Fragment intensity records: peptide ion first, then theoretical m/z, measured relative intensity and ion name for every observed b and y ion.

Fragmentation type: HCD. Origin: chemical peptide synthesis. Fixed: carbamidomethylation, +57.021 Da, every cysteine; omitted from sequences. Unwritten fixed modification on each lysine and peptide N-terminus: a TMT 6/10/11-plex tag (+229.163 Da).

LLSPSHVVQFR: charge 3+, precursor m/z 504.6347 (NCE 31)
175.119 160 y1+
322.187 40 y2+
343.254 80 b1+
393.224 310 y6++
432.761 500 b6++
450.246 140 y3+
456.338 140 b2+
482.295 250 b7++
485.267 90 y8++
531.829 40 b8++
543.370 430 b3+
549.314 999 y4+
595.858 30 b9++
648.383 859 y5+
727.455 859 b5+
785.442 160 y6+
872.474 90 y7+
969.526 80 y8+

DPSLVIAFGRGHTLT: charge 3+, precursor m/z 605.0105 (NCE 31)
120.066 20 y1+
233.150 80 y2+
334.197 20 y3+
345.197 80 b1+
444.738 40 y8++
471.256 30 y4+
480.257 70 y9++
529.282 140 b3+
536.799 90 y10++
586.333 30 y11++
642.366 689 b4+
643.377 250 b10++
671.888 60 b11++
684.379 20 y6+
740.417 380 b12++
741.434 999 b5+
790.941 140 b13++
847.483 20 b14++
854.518 90 b6+
888.469 230 y8+
925.556 60 b7+
959.506 290 y9+
1072.590 130 y10+
1171.658 10 y11+

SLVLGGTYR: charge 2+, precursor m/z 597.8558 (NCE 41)
175.119 999 y1+
317.202 500 b1+
338.182 150 y2+
430.286 619 b2+
439.230 30 y3+
496.251 70 y4+
529.355 839 b3+
553.273 160 y5+
642.439 330 b4+
666.357 230 y6+
699.460 240 b5+
756.482 410 b6+
765.425 220 y7+
857.529 120 b7+
878.509 180 y8+

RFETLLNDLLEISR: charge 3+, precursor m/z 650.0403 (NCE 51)
175.119 999 y1+
193.639 230 b1++
262.151 300 y2+
331.695 669 b3++
375.235 500 y3+
382.219 360 b4++
386.271 240 b1+
438.761 330 b5++
495.303 180 b6++
504.278 320 y4+
533.340 70 b2+
552.324 180 b7++
609.838 659 b8++
617.362 539 y5+
662.382 210 b3+
730.446 360 y6+
763.430 210 b4+
845.473 100 y7+
876.514 160 b5+
959.516 110 y8+
1218.668 90 b8+